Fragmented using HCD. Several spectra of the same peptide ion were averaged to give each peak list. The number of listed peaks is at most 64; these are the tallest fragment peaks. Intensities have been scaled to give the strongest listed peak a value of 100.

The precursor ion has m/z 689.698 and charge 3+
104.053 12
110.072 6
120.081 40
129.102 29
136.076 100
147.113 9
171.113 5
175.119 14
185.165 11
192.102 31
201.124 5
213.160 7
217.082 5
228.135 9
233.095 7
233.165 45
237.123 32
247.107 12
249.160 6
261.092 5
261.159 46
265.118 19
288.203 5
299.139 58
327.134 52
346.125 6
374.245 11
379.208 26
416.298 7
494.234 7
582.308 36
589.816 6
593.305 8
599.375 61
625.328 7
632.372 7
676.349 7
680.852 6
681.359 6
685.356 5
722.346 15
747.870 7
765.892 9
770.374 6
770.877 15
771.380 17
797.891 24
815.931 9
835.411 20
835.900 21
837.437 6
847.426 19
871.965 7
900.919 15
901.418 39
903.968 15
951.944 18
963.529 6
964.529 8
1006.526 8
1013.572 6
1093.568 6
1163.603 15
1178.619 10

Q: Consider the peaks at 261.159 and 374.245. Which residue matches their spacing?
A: A gap of 113.086 fits leucine or isoleucine (L/I), residue mass 113.084.

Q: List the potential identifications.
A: FLIVTDEATANM(ox)LTDKLR (prob. 0.99)

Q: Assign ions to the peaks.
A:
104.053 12 imm. M
110.072 6 none
120.081 40 imm. F
129.102 29 none
136.076 100 none
147.113 9 none
171.113 5 none
175.119 14 y1
185.165 11 none
192.102 31 none
201.124 5 none
213.160 7 none
217.082 5 none
228.135 9 none
233.095 7 none
233.165 45 a2
237.123 32 none
247.107 12 none
249.160 6 none
261.092 5 none
261.159 46 b2
265.118 19 none
288.203 5 y2
299.139 58 none
327.134 52 none
346.125 6 internal TDE
374.245 11 b3
379.208 26 none
416.298 7 y3
494.234 7 none
582.308 36 none
589.816 6 y10^2+
593.305 8 none
599.375 61 none
625.328 7 y11^2+
632.372 7 y5
676.349 7 none
680.852 6 y12-18^2+
681.359 6 y12-18^2+ isotope
685.356 5 none
722.346 15 none
747.870 7 none
765.892 9 y14-64^2+
770.374 6 none
770.877 15 none
771.380 17 none
797.891 24 y14^2+
815.931 9 none
835.411 20 none
835.900 21 none
837.437 6 none
847.426 19 y15^2+
871.965 7 y16-64^2+
900.919 15 none
901.418 39 none
903.968 15 y16^2+
951.944 18 none
963.529 6 none
964.529 8 none
1006.526 8 y8
1013.572 6 y9-64
1093.568 6 none
1163.603 15 none
1178.619 10 y10

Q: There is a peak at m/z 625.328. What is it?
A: The identity of the m/z 625.328 peak is y11^2+: the last 11 residues (ATANMLTDKLR), charge 2+.

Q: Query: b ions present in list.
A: b2 and b3.

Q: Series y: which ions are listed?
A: y1, y2, y3, y5, y8, y10, y11, y14, y15 and y16.

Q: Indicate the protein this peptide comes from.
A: tRNA-modifying protein YgfZ (ygfZ, P0ADE8), residues 161 to 178.